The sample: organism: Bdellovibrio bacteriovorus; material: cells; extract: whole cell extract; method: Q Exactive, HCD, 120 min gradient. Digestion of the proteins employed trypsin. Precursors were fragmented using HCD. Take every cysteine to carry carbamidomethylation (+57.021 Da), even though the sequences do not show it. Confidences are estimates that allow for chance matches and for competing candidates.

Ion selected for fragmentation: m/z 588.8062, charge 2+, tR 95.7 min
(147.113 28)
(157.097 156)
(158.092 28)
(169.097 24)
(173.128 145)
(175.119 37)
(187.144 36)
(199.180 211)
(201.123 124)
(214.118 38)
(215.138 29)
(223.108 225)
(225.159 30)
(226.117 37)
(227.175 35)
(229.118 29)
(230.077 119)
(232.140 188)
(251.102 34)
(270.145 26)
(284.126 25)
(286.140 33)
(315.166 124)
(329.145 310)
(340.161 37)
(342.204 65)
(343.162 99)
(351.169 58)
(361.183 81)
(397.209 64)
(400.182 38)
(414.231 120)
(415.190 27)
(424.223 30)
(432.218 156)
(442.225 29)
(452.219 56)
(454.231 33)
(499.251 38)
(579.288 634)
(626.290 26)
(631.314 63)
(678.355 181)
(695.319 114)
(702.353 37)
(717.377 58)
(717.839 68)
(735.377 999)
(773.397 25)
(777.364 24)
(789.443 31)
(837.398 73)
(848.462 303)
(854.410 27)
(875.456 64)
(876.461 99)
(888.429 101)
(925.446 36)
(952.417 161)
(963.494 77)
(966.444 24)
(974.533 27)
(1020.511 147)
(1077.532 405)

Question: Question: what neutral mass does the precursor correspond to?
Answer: Neutral mass = 2 × (m/z − 1.00728) = 1175.598 Da.

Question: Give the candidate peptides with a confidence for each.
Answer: VGGDLGVFAEGR
Estimated probability: 0.99
Not ruled out: nothing close

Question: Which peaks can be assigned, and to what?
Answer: 157.097 (b2+), 158.092 (y1-NH3+), 175.119 (y1+), 201.123 (internal DL-CO), 214.118 (b3+), 229.118 (internal DL), 230.077 (internal GGD), 232.140 (y2+), 286.140 (internal GDL), 329.145 (b4+), 343.162 (internal GGDL), 361.183 (y3+), 414.231 (a5+), 415.190 (y4-NH3+), 424.223 (b5-H2O+), 432.218 (y4+), 442.225 (b5+), 499.251 (b6+), 579.288 (y5+), 678.355 (y6+), 735.377 (y7+), 848.462 (y8+), 963.494 (y9+), 1020.511 (y10+), 1077.532 (y11+)

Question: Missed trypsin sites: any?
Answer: Missed sites: 0.

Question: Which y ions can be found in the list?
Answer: y1, y2, y3, y4, y5, y6, y7, y8, y9, y10 and y11.

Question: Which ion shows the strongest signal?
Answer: The ion y7+ gives the peak at m/z 735.377; it corresponds to the last 7 residues (GVFAEGR), charge 1+.